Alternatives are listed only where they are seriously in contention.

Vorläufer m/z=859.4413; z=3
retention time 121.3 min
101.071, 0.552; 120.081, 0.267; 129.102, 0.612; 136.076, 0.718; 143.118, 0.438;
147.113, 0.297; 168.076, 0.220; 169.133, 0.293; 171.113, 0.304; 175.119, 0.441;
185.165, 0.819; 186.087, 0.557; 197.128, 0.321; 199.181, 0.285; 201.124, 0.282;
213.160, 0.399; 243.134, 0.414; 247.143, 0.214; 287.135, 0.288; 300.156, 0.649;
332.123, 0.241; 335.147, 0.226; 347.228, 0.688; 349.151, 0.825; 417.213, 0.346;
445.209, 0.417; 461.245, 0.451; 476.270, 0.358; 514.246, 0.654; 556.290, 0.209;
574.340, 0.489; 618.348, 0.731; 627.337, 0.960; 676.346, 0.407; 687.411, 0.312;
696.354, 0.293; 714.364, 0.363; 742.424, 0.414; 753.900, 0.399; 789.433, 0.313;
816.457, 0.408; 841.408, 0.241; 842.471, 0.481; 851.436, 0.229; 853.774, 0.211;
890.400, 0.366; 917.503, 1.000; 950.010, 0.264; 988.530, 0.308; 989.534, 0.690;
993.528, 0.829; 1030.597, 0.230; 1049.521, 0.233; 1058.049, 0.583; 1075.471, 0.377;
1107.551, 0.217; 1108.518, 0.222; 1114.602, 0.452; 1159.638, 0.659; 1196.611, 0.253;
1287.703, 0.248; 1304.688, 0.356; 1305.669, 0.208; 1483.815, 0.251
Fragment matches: y1 175.119, y4 461.245, y5 574.340, y6 687.411, y7 816.457, y8 917.503, y9 1030.597, y10 1159.638, y11 1287.703, y13++ 742.424, y17++ 950.010, y18++ 993.528, y19++ 1058.049, y20++ 1114.602, b2 186.087, b3 349.151, b2-H2O 168.076, b3-NH3 332.123, b4-NH3 445.209, b10-H2O 1075.471, b19-H2O++ 1049.521, a1 101.071, precursor-NH3+++ 853.774, int(PV-CO) 169.133, int(PV) 197.128, int(IS) 201.124, int(LE) 243.134, int(SAQ) 287.135, immonium Y 136.076
Candidates:
  QGYLESSNVDPVKEITELISAQR	near certain, 99%
Modifications: none | Molecular formula: C111H182N30O40 | Calculated mass: 2575.3130 Da | Explained intensity: 48% | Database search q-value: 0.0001

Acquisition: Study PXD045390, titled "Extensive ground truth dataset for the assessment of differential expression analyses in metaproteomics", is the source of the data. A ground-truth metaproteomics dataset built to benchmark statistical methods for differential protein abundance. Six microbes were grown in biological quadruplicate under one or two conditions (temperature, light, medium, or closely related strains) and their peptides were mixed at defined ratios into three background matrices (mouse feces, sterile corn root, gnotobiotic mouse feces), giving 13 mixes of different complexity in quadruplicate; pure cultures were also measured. Protease: trypsin. Instrument and fragmentation method: Orbitrap Exploris 480, HCD.